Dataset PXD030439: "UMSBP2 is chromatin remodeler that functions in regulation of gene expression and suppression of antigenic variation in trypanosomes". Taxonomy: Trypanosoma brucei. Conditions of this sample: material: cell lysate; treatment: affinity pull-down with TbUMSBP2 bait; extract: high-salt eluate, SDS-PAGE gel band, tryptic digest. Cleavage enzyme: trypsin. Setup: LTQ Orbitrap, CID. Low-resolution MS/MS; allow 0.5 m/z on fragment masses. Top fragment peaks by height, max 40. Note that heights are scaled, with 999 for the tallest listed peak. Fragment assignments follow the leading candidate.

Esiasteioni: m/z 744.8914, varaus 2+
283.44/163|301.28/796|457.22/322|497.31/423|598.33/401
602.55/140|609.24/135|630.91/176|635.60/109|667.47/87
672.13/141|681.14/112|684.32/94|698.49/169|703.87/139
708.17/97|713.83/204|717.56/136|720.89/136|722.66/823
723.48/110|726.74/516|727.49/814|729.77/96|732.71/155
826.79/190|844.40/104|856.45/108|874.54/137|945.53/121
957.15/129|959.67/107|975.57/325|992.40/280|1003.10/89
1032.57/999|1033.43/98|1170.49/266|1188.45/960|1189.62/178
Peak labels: 301.28 y3, 497.31 y5, 598.33 y6, 844.40 y8, 945.53 y9, 1032.57 y10, 457.22 b5, 992.40 b10, 1188.45 b12, 1170.49 b12-H2O, 1033.43 y10 13C, 1189.62 b12 13C
Possible sequences: {"ADGNVSTVFTPVPGK": "90%"}
Formula: C66H105N17O22
Precursor mass error: +4.2 ppm
Matched intensity: 47%
Bonds covered: 6 of 14
Measured neutral mass: 1487.768 Da
Order taken from the database: A1-V5, V8-F9, P11-V12, P13-K15